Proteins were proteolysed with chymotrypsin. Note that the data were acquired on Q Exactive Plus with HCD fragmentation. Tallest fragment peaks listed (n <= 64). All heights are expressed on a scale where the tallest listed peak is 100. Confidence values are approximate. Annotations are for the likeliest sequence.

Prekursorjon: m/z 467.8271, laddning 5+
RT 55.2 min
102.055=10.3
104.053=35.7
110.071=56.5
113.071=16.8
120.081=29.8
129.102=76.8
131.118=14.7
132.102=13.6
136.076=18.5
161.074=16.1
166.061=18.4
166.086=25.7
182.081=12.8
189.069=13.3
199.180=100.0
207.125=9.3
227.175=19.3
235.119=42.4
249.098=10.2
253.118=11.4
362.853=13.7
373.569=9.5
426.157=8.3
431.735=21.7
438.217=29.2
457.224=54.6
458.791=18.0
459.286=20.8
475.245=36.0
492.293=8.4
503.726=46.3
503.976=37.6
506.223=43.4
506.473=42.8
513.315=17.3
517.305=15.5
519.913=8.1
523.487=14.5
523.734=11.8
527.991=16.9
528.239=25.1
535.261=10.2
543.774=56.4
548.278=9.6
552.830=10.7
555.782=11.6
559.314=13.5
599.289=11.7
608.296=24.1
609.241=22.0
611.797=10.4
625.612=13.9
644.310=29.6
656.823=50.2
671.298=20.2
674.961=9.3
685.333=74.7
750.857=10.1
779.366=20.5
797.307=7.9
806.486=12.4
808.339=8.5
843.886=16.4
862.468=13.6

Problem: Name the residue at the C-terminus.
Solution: The residue is phenylalanine (F).

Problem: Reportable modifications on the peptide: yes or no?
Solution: None.

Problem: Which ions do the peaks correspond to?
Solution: {"y1 +F": 166.09, "y4 +PER": 548.28, "y8++": 475.25, "y9++ +H": 543.77, "y9+++": 362.85, "y10++ +E": 608.30, "y11++ +P": 656.82, "y11+++": 438.22, "y12++ +G": 685.33, "y12+++": 457.22, "y13++ +M": 750.86, "y14++ +G": 779.37, "y14+++": 519.91, "y15++ +E": 843.89, "y17+++ +GM": 625.61, "y18+++ +H": 671.30, "b2 +LL": 227.18, "y9-NH3++": 535.26, "y10-H2O++": 599.29, "a2": 199.18, "internal GM-CO": 161.07, "internal GM": 189.07, "internal PH-CO": 207.13, "internal PH": 235.12, "internal PHGMEG": 609.24, "E immonium": 102.06, "M immonium": 104.05, "H immonium": 110.07, "F immonium": 120.08}

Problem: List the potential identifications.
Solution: LLPHGMEGMGPEHSSARPERF - confident

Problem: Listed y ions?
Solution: y1, y4, y8, y9, y10, y11, y12, y13, y14, y15, y17 and y18.

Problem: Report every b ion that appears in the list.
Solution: b2.